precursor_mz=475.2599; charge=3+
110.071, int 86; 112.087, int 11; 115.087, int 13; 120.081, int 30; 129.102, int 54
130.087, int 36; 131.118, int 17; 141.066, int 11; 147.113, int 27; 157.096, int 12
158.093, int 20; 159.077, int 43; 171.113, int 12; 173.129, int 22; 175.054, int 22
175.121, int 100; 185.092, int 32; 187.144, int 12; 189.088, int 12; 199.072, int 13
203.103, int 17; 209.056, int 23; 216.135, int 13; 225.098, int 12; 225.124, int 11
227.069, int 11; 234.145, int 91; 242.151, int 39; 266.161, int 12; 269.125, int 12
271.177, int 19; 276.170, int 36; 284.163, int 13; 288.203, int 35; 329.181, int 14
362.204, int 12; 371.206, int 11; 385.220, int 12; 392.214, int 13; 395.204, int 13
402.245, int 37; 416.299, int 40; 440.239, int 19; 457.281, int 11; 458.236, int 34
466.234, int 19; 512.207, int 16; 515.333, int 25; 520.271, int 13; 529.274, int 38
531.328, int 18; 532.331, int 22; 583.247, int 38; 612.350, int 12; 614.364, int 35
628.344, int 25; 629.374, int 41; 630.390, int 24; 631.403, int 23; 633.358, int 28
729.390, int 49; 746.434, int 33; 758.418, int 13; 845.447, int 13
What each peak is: Imm-H (110.071); Imm-R-NH3 (112.087); y1-NH3 (158.093); y1 (175.121); b2 (266.161); y2-NH3 (271.177); y2 (288.203); y3-NH3 (385.220); b3 (395.204); y3 (402.245); y4 (515.333); y5-NH3 (612.350); y5 (629.374); y6 (758.418); y7 (845.447)
Call: HKELASENINLR 0.98
Formula: C60H102N20O20
Calculated mass: 1422.7579 Da
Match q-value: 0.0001
Source protein: Pleckstrin homology-like domain family B member 2 (PHLDB2, Q86SQ0)
Organism: Homo sapiens
Order not shown by the fragments: H1-K2, L4-A5

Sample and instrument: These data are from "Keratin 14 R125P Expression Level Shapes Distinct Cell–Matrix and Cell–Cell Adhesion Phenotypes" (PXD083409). The origin of the sample is Homo sapiens. The sample: material: integrin adhesion complexes from keratinocytes; time: 72 h culture; extract: DTBP-crosslinked integrin adhesion complex isolation, in-gel trypsin digestion. Proteins were proteolysed with trypsin. Instrument of acquisition: Q Exactive HF.